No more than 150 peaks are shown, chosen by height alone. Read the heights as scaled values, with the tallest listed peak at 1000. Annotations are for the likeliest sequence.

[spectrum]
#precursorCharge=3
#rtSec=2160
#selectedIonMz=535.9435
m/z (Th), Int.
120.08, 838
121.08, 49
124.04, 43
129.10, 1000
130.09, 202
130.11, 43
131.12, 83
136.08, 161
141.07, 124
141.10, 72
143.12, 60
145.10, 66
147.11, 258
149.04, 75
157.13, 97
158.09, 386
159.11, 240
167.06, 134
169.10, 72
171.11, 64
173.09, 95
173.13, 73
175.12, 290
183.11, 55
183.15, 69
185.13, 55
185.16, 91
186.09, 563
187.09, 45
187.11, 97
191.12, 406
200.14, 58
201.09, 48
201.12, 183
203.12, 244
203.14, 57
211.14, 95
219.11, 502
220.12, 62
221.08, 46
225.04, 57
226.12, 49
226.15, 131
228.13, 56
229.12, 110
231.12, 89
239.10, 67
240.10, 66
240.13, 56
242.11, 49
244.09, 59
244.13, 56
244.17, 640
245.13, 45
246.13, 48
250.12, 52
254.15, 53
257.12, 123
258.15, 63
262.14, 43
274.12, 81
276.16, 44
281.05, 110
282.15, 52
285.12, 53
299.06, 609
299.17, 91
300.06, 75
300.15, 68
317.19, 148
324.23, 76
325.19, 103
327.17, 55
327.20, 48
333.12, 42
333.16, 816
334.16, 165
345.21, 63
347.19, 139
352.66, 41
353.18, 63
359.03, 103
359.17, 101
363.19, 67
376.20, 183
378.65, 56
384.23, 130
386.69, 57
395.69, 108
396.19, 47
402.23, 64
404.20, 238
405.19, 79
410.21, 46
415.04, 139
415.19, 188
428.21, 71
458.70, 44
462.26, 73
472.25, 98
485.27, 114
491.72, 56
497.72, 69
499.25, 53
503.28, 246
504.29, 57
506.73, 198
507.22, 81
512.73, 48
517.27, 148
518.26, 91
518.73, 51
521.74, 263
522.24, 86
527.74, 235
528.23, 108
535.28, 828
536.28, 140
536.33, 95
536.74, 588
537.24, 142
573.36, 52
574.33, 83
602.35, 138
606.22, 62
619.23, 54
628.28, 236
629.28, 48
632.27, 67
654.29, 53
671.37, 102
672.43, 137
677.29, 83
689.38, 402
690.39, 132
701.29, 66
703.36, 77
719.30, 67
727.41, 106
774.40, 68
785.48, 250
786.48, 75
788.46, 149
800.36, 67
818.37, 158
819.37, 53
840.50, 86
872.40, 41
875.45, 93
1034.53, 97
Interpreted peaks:
mz,ion
147.11,y1+ +K
244.17,y2+ +P
345.21,y3+ +T
402.23,y4+ +G
503.28,y5+ +T
602.35,y6+ +V
689.38,y7+ +S
788.46,y8+ +V
274.12,b2+ +IC[Carbamidomethyl]
632.27,b5+ +DKD
719.30,b6+ +S
818.37,b7+ +V
129.10,y1-H2O+
130.09,y1-NH3+
226.15,y2-H2O+
327.20,y3-H2O+
384.23,y4-H2O+
485.27,y5-H2O+
671.37,y7-H2O+
250.12,b4-H2O++
701.29,b6-H2O+
800.36,b7-H2O+
246.13,a2+
130.11,y1-H2O+ 13C
504.29,y5+ 13C
690.39,y7+ 13C
819.37,b7+ 13C
Candidate: IC[Carbamidomethyl]DKDSVVSVTGTPK
Probability: 99%
Elemental formula: C67H116N18O25S; Theoretical neutral mass: 1604.8080 Da; Precursor error: +0.4 ppm; Matched intensity: 22%; Bonds covered: 11 of 14; Measured neutral mass: 1604.809 Da; Cleavage: one end was not made by the enzyme; Stretches of unproven order: I1-C2, D3-D5

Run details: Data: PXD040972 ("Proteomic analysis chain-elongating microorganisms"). Experimental condition: organism: Clostridium kluyveri-dominated enrichment culture; material: cell pellet; medium: mineral medium. Enzymatic digestion was performed using trypsin. Tandem mass spectra were obtained on Q Exactive by means of HCD fragmentation.